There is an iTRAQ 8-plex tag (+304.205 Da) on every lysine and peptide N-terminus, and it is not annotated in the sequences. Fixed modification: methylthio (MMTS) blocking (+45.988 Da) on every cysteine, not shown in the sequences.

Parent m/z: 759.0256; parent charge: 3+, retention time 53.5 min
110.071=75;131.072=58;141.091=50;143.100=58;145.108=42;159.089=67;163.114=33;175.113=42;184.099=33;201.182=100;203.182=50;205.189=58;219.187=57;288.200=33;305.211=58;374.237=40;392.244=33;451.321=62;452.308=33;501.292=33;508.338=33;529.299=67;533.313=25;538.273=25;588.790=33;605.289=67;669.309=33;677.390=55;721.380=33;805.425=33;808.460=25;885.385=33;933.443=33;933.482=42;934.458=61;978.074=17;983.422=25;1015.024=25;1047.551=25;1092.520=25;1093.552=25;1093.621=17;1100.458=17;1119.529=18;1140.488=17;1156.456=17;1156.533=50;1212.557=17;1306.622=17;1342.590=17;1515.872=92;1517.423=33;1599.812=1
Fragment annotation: 110.07 (immonium H); 159.09 (immonium W); 529.30 (b2); 605.29 (y5-64); 305.21 (tag ion); 1156.53 (y10); 933.48 (b5); 392.24 (b1); 588.79 (b7^2); 805.43 (b4); 1092.52 (y10-64); 1342.59 (y11)
Call: SHFEQWGTLTDCVVM[+15.9949]R
Conf.: very likely, 90%
Close rivals: none close
Modifications: oxidation on M15
Formula: C91[13C]7H151N26[15N]O29S3
Calculated monoisotopic mass: 2274.0538 Da
Share of listed intensity explained: 27%
Bonds covered: 6 of 15

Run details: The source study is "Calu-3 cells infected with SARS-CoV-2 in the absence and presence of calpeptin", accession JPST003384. The material is from Homo sapiens. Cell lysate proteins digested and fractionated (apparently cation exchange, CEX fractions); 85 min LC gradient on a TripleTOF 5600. Conditions of this sample: strain: Calu-3; material: cells. Enzyme: trypsin. The spectra were recorded on TripleTOF 5600.